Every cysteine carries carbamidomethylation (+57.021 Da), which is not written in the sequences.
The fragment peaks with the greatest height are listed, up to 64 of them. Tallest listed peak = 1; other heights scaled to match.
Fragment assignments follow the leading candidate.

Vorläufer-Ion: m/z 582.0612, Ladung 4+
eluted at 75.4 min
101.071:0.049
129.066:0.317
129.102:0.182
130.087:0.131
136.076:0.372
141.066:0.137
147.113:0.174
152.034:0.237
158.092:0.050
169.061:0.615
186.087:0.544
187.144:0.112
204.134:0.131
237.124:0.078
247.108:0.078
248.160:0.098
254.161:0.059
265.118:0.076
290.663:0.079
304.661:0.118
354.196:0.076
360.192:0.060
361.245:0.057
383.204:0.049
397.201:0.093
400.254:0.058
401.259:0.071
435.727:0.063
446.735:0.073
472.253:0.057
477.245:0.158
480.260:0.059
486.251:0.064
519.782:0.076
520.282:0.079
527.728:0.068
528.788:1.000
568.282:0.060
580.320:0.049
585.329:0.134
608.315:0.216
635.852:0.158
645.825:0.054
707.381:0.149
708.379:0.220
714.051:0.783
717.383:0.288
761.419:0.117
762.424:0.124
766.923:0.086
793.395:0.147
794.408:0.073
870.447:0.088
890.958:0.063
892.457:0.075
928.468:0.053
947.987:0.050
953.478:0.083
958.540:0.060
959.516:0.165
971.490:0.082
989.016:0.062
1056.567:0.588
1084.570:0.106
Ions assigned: {"y9++": 528.788, "y18+++": 714.051, "b2-NH3": 169.061, "y9": 1056.567, "b2": 186.087, "imm. Y": 136.076, "y12++": 717.383, "y12-H2O++": 708.379, "int PREPQ": 608.315, "y1-H2O": 129.102, "y1": 147.113, "y8": 959.516, "y11++": 635.852, "int PREPQV": 707.381, "b7": 793.395, "y10++": 585.329, "y1-NH3": 130.087, "y2": 248.160, "b7++": 397.201, "y13++": 766.923, "y9-H2O++ 13C": 520.282, "int YT-H2O": 247.108, "int YT-CO": 237.124, "y9-H2O++": 519.782, "int YT": 265.118, "b8": 892.457, "b8++": 446.735, "b5": 568.282, "y8++": 480.260, "int PR": 254.161, "y3": 361.245, "a2": 158.092, "int PRE": 383.204, "imm. Q": 101.071}
Matches: {"GQPREPQVYTLPPSREELTK": "secure"}
Elemental formula: C102H165N29O33
Intensity explained: 71%

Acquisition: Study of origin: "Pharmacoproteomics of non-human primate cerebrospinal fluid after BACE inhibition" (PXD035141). The origin of the sample is Macaca mulatta. CSF (50 µL) digested with LysC and trypsin by FASP, desalted on C18 STAGE tips. 1 µg peptides on EASY-nLC 1000, 50 cm C18 column, 270 min gradient, Q Exactive, top 10 fragmentation, label-free quantification. Sample conditions: material: cerebrospinal fluid. Protease used: trypsin. Peptides were fragmented with HCD and the spectra were recorded on Q Exactive.